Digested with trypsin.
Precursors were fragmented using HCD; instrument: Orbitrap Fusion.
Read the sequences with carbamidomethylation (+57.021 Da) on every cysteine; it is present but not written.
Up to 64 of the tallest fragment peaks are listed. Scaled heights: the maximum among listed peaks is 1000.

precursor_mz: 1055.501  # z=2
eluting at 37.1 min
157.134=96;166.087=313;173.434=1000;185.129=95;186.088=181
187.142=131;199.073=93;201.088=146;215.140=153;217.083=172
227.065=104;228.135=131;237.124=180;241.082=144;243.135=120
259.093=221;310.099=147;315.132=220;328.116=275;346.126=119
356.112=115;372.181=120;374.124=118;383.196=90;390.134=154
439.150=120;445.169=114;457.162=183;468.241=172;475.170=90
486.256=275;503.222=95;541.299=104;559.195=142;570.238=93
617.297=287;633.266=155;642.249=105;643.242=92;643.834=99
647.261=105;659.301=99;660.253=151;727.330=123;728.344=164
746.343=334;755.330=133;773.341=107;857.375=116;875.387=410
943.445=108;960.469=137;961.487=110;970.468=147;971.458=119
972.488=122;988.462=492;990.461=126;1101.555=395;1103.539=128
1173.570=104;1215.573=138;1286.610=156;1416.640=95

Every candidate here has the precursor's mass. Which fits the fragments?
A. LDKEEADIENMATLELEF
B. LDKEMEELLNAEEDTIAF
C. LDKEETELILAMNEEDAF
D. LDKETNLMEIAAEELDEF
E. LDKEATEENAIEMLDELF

Candidate B.

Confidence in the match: 99%
Identified fragments:
166.087 y1
237.124 y2
315.132 int(NAE)
328.116 int(EDT-H2O)
346.126 int(EDT)
390.134 int(EME)
468.241 b4-H2O
475.170 int(EEDT)
486.256 b4
617.297 b5
746.343 b6
857.375 b7-H2O
875.387 b7
960.469 a8
970.468 b8-H2O
971.458 b8-NH3
988.462 b8
990.461 y17-NH3++
1101.555 b9
1215.573 b10
1286.610 b11